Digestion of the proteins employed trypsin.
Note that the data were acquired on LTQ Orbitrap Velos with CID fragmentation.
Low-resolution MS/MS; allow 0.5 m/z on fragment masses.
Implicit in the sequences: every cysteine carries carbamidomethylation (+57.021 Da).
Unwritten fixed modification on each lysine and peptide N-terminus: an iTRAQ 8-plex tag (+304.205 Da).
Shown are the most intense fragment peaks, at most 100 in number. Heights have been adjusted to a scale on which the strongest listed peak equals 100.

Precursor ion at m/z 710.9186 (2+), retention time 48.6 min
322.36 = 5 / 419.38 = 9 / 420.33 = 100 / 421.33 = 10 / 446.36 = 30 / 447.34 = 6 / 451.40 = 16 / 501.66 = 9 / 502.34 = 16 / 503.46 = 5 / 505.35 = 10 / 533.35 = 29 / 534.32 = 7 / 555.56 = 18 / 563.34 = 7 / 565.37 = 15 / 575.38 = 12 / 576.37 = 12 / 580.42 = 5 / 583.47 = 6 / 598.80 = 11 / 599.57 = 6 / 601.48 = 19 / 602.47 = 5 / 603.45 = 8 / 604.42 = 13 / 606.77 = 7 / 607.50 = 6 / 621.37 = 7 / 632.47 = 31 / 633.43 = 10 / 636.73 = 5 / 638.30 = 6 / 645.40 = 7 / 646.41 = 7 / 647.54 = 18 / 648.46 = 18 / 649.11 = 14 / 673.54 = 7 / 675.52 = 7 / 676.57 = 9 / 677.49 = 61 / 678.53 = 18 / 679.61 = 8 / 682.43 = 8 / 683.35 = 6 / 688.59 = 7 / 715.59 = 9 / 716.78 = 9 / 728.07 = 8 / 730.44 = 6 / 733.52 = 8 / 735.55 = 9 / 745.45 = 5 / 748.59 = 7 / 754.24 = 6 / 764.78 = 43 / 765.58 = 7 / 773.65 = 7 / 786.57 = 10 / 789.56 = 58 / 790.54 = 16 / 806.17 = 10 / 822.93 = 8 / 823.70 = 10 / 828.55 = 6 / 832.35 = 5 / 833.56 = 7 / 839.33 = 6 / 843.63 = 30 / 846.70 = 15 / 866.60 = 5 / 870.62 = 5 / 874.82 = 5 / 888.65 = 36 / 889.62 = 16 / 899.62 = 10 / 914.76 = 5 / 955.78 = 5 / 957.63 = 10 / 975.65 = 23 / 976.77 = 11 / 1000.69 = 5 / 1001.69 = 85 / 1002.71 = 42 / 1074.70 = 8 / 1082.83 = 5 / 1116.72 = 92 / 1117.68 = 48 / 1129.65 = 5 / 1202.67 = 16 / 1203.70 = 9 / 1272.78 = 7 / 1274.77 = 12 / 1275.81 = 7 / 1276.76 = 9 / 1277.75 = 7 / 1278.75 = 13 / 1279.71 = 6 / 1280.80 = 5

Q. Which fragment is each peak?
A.
b1+: 420.33
b1+ isotope: 421.33
y4+: 446.36
y4+ isotope: 447.34
y9++: 501.66
a2+: 505.35
b2+: 533.35
b2+ isotope: 534.32
y5+: 575.38
a3+: 604.42
b3+: 632.47
b3+ isotope: 633.43
y6+: 688.59
b4-H2O+: 715.59
b4+: 733.52
y7+: 789.56
y7+ isotope: 790.54
b5-H2O+: 828.55
b5+: 846.70
y8-H2O+: 870.62
y8+: 888.65
y8+ isotope: 889.62
b6-H2O+: 957.63
b6+: 975.65
b6+ isotope: 976.77
y9+: 1001.69
y9+ isotope: 1002.71
b7+: 1074.70

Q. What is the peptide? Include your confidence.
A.
- DLVTLEVTAR, high

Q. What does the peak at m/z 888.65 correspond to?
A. The annotation at m/z 888.65 is y8+, which stands for the last 8 residues (VTLEVTAR), charge 1+.

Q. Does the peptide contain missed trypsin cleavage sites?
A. Missed cleavages: none.

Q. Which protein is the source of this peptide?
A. Protein-glucosylgalactosylhydroxylysine glucosidase (Pgghg, A6HXL9, Rattus norvegicus), residues 640 to 649.